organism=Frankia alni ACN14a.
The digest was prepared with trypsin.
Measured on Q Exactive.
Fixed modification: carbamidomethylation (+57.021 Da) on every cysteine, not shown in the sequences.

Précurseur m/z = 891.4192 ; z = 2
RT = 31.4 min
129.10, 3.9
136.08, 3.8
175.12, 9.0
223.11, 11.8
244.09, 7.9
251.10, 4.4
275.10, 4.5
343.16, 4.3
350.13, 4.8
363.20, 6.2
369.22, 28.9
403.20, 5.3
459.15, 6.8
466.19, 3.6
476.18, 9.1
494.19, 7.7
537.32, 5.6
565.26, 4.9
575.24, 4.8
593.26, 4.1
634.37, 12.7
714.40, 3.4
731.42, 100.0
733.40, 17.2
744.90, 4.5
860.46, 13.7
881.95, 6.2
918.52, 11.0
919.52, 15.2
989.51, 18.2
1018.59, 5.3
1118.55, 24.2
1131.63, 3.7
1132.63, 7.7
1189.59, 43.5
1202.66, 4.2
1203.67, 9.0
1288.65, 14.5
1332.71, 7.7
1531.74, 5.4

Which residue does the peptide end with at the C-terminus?
Arginine, i.e. R.

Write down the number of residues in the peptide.
It contains 17 residues.

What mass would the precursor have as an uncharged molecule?
1780.824 Da, found by subtracting 1.00728 from the m/z and multiplying the difference by 2.

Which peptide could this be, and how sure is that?
SYGGEVAEEEPPPAPPR, confident

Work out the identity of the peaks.
175.12 y1, 369.22 y3, 537.32 y5, 634.37 y6, 731.42 y7, 860.46 y8, 989.51 y9, 1118.55 y10, 1189.59 y11, 1288.65 y12, 1531.74 y15, 251.10 b2, 494.19 b5, 593.26 b6, 714.40 y7-NH3, 476.18 b5-H2O, 575.24 b6-H2O, 223.11 a2, 466.19 a5, 565.26 a6, 244.09 int(GGE), 343.16 int(GGEV), 363.20 int(PPPA), 136.08 imm Y

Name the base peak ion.
m/z 731.42 is labelled y7, which refers to the last 7 residues (PPPAPPR), charge 1+.

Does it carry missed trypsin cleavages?
No missed sites.